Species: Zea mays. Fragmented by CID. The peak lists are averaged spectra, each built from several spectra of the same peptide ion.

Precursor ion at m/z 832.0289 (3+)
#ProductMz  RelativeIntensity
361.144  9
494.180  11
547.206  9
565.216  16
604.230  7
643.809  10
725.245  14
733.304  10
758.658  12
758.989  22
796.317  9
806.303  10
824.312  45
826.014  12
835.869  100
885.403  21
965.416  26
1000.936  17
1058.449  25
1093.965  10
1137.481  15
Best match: GYSADAC(+57.02)VPDGDGRPLSC(+57.02)PAGTDR - good
Modifications: carbamidomethylation on C7 and carbamidomethylation on C18
Elemental formula: C100H156N32O39S2
Theoretical neutral mass: 2493.0649 Da
Bond coverage: 8 of 23
Order not shown by the fragments: G1-Y2, P9-D12, G13-R24
Peak labels:
m/z 361.144: b(4)-18
m/z 494.180: b(5)
m/z 547.206: b(6)-18
m/z 565.216: b(6)
m/z 643.809: y(12)^2
m/z 725.245: b(7)
m/z 758.658: y(22)^3
m/z 758.989: y(22)^3 iso1
m/z 796.317: a(8)
m/z 806.303: b(8)-18
m/z 824.312: b(8)
m/z 826.014: parent-18^3
m/z 835.869: y(16)^2
m/z 885.403: y(17)^2
m/z 965.416: y(18)^2
m/z 1000.936: y(19)^2
m/z 1058.449: y(20)^2
m/z 1093.965: y(21)^2
m/z 1137.481: y(22)^2